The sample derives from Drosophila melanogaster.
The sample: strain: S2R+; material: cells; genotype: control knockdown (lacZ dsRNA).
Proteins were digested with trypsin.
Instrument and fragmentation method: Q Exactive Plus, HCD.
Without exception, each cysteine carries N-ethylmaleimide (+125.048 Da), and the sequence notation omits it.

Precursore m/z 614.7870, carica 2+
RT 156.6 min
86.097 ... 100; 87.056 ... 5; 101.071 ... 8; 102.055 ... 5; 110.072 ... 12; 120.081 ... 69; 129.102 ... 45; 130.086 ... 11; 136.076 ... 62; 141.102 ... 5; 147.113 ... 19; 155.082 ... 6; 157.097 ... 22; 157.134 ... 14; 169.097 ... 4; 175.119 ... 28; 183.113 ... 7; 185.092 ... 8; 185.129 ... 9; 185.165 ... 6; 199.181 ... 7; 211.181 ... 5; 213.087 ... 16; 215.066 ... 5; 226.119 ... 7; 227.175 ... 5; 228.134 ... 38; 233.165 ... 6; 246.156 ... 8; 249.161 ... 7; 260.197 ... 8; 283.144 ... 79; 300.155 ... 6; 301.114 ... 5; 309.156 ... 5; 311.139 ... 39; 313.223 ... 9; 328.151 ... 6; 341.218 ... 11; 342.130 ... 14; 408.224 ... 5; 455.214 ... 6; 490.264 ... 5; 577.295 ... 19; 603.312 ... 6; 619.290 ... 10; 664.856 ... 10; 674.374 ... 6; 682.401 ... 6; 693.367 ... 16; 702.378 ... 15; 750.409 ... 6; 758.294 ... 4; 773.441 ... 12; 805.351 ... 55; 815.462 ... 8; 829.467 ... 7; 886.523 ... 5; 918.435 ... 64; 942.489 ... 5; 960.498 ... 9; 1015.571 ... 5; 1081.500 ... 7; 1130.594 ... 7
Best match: FYICSLSDR (0.99)
Calculated monoisotopic mass: 1227.5594 Da
Error: +0.0 ppm
Backbone bonds with an ion: 6 of 8
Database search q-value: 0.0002
Protein: Glutamate synthase [NADH] (Glts, M9NFH8)
Protein's organism: Drosophila melanogaster
Residues the ladder does not order: L6-D8
Fragment ions:
m/z 86.097: Imm-L/I
m/z 120.081: Imm-F
m/z 136.076: Imm-Y
m/z 175.119: y1
m/z 283.144: a2
m/z 311.139: b2
m/z 490.264: y4
m/z 577.295: y5
m/z 805.351: y6
m/z 918.435: y7
m/z 1081.500: y8